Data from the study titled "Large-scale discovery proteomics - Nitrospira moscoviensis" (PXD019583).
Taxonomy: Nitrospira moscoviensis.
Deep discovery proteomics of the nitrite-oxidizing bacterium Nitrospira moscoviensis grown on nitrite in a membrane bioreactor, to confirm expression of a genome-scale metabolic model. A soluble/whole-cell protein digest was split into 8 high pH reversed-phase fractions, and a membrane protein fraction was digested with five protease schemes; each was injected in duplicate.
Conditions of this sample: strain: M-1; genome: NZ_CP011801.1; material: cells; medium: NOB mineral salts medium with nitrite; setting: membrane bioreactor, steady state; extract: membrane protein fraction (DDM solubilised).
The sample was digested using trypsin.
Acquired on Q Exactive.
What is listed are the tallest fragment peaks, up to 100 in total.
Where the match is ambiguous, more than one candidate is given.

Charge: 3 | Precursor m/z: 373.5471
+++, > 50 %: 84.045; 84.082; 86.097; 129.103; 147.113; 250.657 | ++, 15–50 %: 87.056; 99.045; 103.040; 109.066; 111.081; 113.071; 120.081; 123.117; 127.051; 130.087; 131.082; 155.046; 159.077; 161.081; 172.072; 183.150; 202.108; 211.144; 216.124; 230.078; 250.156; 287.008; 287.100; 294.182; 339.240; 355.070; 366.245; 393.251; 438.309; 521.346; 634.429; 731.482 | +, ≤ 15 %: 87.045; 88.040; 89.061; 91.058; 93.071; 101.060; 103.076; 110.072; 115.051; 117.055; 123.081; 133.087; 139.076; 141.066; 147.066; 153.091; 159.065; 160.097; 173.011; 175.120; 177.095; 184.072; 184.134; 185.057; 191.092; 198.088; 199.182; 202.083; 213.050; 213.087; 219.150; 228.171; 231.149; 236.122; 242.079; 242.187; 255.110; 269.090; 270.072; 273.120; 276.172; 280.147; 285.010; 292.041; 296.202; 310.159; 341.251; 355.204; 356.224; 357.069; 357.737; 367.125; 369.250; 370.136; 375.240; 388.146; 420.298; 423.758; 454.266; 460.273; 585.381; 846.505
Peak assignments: 147.113 y1 +K, 294.182 y2 +F, 393.251 y3 +V, 521.346 y4 +K, 634.429 y5 +L, 731.482 y6 +P, 366.245 y6^2, 846.505 y7 +D, 423.758 y7^2, 159.077 b2 +TG, 273.120 b3 +N, 388.146 b4 +D, 129.103 y1-18, 130.087 y1-17, 276.172 y2-18, 375.240 y3-18, 141.066 b2-18, 255.110 b3-18, 370.136 b4-18, 131.082 a2, 287.100 int(GND), 339.240 int(PLK), 438.309 int(PLKV), 454.266 int(DPLK), 585.381 int(PLKVF), 84.082 immonium K-17, 86.097 immonium L/I, 87.056 immonium N, 88.040 immonium D, 120.081 immonium F
Leading candidate: TGNDPLKVFK [near certain]
PTMs: none | Elemental formula: C51H83N13O15 | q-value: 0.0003 | Source protein: Small ribosomal subunit protein uS7 (rpsG, A0A0K2G9L3) | Residues: 54-63 | Protein's organism: Nitrospira moscoviensis